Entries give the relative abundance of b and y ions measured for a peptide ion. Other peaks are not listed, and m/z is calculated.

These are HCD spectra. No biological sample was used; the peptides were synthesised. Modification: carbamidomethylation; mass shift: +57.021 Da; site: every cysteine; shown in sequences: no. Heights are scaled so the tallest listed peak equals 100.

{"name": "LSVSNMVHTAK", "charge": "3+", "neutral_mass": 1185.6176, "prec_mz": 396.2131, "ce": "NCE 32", "peak_list": [[147.113, 59, "y1"], [201.123, 52, "b2"], [218.150, 7, "y2"], [228.632, 5, "y4^2"], [278.166, 13, "y5^2"], [319.198, 31, "y3"], [343.686, 2, "y6^2"], [387.224, 4, "b4"], [400.708, 8, "y7^2"], [444.224, 48, "y8^2"], [456.257, 56, "y4"], [485.245, 8, "b9^2"], [493.758, 27, "y9^2"], [537.274, 24, "y10^2"], [555.325, 35, "y5"], [632.307, 2, "b6"], [686.365, 39, "y6"], [800.408, 33, "y7"], [887.440, 100, "y8"]]}

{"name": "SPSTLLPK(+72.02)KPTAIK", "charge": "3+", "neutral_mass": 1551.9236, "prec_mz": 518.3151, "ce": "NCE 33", "peak_list": [[147.113, 24, "y1"], [185.092, 36, "b2"], [260.197, 8, "y2"], [265.171, 2, "y5^2"], [272.124, 4, "b3"], [329.218, 7, "y6^2"], [331.234, 4, "y3"], [373.172, 3, "b4"], [429.276, 2, "y7^2"], [432.282, 3, "y4"], [477.803, 86, "y8^2"], [486.256, 7, "b5"], [529.334, 47, "y5"], [534.345, 24, "y9^2"], [590.887, 5, "y10^2"], [599.340, 5, "b6"], [641.411, 10, "y11^2"], [657.429, 16, "y6"], [684.927, 24, "y12^2"], [733.453, 2, "y13^2"], [857.545, 9, "y7"], [954.598, 100, "y8"], [1067.682, 12, "y9"], [1180.766, 2, "y10"], [1293.741, 1, "b12"]]}

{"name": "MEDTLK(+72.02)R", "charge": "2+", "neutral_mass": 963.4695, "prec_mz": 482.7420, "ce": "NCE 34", "peak_list": [[175.119, 38, "y1"], [261.090, 15, "b2"], [295.187, 1, "y4^2"], [375.235, 17, "y2"], [376.117, 4, "b3"], [477.165, 1, "b4"], [488.319, 15, "y3"], [589.367, 44, "y4"], [704.394, 100, "y5"], [833.436, 64, "y6"]]}

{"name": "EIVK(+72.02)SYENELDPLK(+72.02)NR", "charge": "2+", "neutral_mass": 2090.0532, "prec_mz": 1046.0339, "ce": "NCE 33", "peak_list": [[175.119, 9, "y1"], [243.134, 14, "b2"], [289.162, 8, "y2"], [342.202, 3, "b3"], [489.278, 7, "y3"], [542.318, 3, "b4"], [602.362, 2, "y4"], [629.350, 1, "b5"], [699.415, 100, "y5"], [814.442, 12, "y6"], [927.526, 8, "y7"], [1056.568, 6, "y8"], [1170.611, 12, "y9"], [1299.654, 9, "y10"], [1462.717, 12, "y11"], [1549.749, 23, "y12"], [1749.865, 4, "y13"], [1848.934, 1, "y14"]]}

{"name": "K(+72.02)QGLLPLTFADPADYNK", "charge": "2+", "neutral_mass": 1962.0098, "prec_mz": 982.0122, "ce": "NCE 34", "peak_list": [[147.113, 6, "y1"], [261.156, 9, "y2"], [329.182, 41, "b2"], [386.203, 53, "b3"], [424.219, 12, "y3"], [499.287, 28, "b4"], [539.246, 8, "y4"], [610.283, 3, "y5"], [612.372, 6, "b5"], [676.330, 1, "y12^2"], [707.336, 100, "y6"], [709.424, 1, "b6"], [822.363, 12, "y7"], [822.508, 1, "b7"], [893.400, 8, "y8"], [1040.468, 7, "y9"], [1141.516, 9, "y10"], [1254.600, 3, "y11"], [1351.653, 47, "y12"], [1464.737, 8, "y13"], [1577.821, 1, "y14"], [1634.842, 6, "y15"]]}

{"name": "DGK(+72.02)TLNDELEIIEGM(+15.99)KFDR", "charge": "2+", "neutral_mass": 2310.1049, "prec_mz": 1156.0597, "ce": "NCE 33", "peak_list": [[175.119, 47, "y1"], [290.146, 9, "y2"], [373.172, 100, "b3"], [437.214, 22, "y3"], [474.219, 29, "b4"], [565.309, 16, "y4"], [769.366, 23, "y6"], [816.373, 6, "b7"], [898.409, 18, "y7"], [1011.490, 18, "b17^2"], [1011.493, 18, "y8"], [1124.577, 19, "y9"], [1253.620, 10, "y10"], [1366.703, 11, "y11"], [1610.773, 8, "y13"]]}